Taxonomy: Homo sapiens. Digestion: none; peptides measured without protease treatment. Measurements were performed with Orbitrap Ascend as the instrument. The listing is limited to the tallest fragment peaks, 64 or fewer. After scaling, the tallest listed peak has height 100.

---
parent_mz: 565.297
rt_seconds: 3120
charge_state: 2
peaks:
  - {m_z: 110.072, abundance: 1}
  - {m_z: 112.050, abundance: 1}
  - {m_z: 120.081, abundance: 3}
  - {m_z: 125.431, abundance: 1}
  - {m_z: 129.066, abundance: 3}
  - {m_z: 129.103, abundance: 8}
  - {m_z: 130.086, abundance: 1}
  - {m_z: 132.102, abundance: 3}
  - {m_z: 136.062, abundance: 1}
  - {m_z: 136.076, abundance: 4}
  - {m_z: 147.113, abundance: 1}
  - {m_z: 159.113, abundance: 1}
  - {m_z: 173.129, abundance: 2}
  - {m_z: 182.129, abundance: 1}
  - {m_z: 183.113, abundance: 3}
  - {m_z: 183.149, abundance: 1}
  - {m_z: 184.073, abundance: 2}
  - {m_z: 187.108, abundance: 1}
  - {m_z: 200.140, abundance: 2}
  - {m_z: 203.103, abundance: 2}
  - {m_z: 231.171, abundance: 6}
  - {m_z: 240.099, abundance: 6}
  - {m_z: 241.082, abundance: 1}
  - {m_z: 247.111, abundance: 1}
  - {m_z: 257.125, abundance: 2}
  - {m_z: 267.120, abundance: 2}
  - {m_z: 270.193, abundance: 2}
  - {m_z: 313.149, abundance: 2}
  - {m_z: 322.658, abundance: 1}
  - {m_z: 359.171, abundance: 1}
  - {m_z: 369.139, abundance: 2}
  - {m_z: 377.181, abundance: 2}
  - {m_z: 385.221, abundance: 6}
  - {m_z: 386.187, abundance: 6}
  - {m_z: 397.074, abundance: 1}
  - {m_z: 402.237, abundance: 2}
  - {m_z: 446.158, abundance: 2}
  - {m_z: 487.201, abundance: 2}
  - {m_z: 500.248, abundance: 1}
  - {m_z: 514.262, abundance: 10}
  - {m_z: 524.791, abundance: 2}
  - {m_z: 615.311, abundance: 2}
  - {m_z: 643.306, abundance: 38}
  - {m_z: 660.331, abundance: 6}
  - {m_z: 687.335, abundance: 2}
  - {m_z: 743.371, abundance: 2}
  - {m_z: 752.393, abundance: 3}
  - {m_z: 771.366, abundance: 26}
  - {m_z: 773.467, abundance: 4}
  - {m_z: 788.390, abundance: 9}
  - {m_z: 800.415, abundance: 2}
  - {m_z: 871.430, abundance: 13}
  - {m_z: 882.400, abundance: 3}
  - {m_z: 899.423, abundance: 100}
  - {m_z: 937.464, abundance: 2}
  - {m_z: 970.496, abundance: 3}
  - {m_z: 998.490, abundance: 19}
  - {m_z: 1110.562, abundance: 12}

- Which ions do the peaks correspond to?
  899.42 b7 | 643.31 b5 | 771.37 b6 | 998.49 b8 | 871.43 a7 | 514.26 b4 | 386.19 b6++ | 385.22 b3 | 231.17 y2 | 970.50 a8 | 132.10 y1 | 882.40 b7-NH3 | 743.37 a6 | 257.13 int. QQ | 615.31 a5 | 270.19 b2 | 377.18 b6-H2O++ | 487.20 int. LDEE | 313.15 b5-H2O++

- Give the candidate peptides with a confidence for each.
  RLDEEQQVL
Confidence: almost certain, 99%
Other possibilities: none